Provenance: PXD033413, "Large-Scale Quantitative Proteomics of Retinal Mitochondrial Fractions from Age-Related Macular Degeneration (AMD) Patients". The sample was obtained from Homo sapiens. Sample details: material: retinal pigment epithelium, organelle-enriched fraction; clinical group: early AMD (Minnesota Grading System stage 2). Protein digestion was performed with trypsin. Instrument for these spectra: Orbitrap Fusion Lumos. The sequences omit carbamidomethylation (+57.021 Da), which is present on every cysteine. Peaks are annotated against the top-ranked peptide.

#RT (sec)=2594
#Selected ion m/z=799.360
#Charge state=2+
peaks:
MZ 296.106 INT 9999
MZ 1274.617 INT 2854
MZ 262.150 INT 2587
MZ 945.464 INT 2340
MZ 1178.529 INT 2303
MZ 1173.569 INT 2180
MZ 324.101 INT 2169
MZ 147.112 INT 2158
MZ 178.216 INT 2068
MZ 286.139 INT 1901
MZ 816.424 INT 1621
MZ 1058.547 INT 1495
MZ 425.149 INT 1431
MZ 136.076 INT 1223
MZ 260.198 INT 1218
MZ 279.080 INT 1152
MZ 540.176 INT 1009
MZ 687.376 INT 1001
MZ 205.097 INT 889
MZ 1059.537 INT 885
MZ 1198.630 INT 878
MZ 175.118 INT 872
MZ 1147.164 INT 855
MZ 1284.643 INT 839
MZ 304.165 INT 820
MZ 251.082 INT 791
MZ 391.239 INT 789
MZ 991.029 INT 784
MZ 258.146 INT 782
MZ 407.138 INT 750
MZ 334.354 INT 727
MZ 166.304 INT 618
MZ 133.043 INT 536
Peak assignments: 147.11 = y(1) +K, 260.20 = y(2) +L, 687.38 = y(6), 816.42 = y(7) +E, 945.46 = y(8) +E, 1058.55 = y(9) +L, 1173.57 = y(10) +D, 1274.62 = y(11) +T, 324.10 = b(2) +CY, 425.15 = b(3) +T, 540.18 = b(4) +D, 407.14 = b(3)-H2O, 133.04 = a(1), 296.11 = a(2), 136.08 = immonium Y
Candidates, best first: {"CYTDLEENQNALK": "very strong"}
PTMs: only the fixed ones
Molecular formula: C66H104N18O26S
Share of listed intensity explained: 61%
Backbone bonds with an ion: 8 of 12
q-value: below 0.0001
Protein: Regulator of microtubule dynamics protein 2 (RMDN2, Q96LZ7)
Protein's organism: Homo sapiens
Measured neutral mass: 1596.705 Da